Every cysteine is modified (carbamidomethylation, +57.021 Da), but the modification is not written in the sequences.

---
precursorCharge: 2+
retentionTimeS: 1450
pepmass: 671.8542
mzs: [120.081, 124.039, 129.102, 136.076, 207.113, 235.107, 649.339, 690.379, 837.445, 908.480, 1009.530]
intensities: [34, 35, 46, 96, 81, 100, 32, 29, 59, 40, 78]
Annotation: [(120.081, "imm F"), (129.102, "y1-H2O+"), (136.076, "imm Y"), (207.113, "a2+"), (235.107, "b2+"), (690.379, "y6+"), (837.445, "y7+"), (908.480, "y8+"), (1009.530, "y9+")]
Proposed peptide: AYVTAFTQSLNK
Probability: 90%
Modified residues: none; Chemical formula: C61H95N15O19; Calculated mass: 1341.6929 Da; Precursor mass error: +0.7 ppm; Precursor neutral mass: 1341.694 Da

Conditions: Conditions of this sample: material: biological traces on historical clothing; extract: SDS-PAGE single band, trypsin digest. Proteins were subjected to digestion with trypsin. The spectra were recorded on Orbitrap Astral.